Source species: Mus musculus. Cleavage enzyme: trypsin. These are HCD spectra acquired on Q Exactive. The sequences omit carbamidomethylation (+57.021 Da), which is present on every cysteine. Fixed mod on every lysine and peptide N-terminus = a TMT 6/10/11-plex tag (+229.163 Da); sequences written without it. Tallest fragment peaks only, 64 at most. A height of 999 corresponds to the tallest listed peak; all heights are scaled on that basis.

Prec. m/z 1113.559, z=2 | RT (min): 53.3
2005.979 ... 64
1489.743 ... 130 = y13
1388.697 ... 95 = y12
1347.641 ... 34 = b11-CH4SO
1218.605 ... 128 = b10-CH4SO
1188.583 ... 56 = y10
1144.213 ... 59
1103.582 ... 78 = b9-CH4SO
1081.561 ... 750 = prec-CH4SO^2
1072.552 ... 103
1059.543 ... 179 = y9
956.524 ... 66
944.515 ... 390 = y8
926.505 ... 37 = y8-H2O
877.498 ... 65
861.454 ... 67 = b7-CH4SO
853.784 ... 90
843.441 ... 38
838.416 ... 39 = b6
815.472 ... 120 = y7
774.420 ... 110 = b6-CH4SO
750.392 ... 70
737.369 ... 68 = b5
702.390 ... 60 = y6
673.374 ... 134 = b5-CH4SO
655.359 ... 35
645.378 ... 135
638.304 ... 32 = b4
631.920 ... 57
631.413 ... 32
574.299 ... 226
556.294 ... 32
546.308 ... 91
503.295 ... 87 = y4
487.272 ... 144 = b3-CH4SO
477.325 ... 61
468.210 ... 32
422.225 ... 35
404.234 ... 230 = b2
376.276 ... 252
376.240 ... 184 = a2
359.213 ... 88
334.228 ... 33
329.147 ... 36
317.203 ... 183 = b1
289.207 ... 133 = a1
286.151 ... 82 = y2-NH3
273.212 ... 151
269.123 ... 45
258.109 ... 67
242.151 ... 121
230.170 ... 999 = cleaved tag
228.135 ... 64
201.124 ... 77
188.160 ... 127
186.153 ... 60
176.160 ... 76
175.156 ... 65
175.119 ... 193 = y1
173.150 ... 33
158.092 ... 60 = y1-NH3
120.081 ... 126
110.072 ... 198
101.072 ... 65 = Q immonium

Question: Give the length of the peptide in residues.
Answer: 18 residues in total.

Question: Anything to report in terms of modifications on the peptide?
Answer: Yes. Modification(s): oxidation on M3.

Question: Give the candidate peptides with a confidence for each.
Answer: {"SSM[Oxidation]SVTSLEDELQASIQR": "confident"}

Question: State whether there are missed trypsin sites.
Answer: Zero missed sites.

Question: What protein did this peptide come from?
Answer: Sideroflexin-1 (Sfxn1, Q99JR1), residues 291 to 308.